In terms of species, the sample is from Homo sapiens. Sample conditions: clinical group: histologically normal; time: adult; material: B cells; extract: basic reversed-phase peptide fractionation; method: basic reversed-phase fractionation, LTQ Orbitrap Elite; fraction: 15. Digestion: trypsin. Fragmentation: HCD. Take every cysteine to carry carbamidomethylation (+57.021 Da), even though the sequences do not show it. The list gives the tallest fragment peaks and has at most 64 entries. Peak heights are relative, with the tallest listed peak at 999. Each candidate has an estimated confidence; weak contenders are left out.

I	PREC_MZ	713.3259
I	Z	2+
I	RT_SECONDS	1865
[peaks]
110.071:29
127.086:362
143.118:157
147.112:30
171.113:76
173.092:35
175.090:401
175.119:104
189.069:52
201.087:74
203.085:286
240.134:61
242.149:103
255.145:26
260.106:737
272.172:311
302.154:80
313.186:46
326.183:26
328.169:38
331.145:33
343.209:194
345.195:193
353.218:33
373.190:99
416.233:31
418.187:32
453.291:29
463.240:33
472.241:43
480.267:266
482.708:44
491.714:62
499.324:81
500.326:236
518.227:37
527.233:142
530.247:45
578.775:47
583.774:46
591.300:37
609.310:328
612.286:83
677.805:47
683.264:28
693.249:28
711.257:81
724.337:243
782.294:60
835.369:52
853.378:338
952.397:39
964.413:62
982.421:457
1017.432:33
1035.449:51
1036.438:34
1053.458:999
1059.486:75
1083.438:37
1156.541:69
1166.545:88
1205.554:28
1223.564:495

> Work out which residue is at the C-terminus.
Arginine, R.

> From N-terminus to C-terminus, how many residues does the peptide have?
It contains 13 residues.

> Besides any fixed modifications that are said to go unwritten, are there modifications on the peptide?
No, none.

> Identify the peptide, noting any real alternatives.
AMGLAEEDEHAPR, 0.99

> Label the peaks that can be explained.
110.07: immonium H, 143.12: internal GL-CO, 171.11: internal GL, 173.09: internal AE-CO, 175.09: a2, 175.12: y1, 189.07: internal MG, 201.09: internal AE, 203.09: b2, 242.15: internal GLA, 255.15: y2-NH3, 260.11: b3, 272.17: y2, 302.15: internal MGL, 326.18: y3-NH3, 343.21: y3, 345.20: a4, 373.19: b4, 418.19: y7-H2O^2, 463.24: y4-NH3, 480.27: y4, 482.71: y8-H2O^2, 491.71: y8^2, 518.23: y9-H2O^2, 527.23: y9^2, 583.77: y10^2, 591.30: y5-H2O, 609.31: y5, 612.29: y11^2, 677.81: y12^2, 724.34: y6, 835.37: y7-H2O, 853.38: y7, 964.41: y8-H2O, 982.42: y8, 1035.45: y9-H2O, 1036.44: y9-NH3, 1053.46: y9, 1083.44: b10, 1166.55: y10, 1205.55: y11-H2O, 1223.56: y11

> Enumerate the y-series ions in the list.
y1, y2, y3, y4, y5, y6, y7, y8, y9, y10, y11 and y12.

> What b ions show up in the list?
b2, b3, b4 and b10.

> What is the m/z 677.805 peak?
m/z 677.805 is due to y12^2, that is, the last 12 residues (MGLAEEDEHAPR), charge 2+.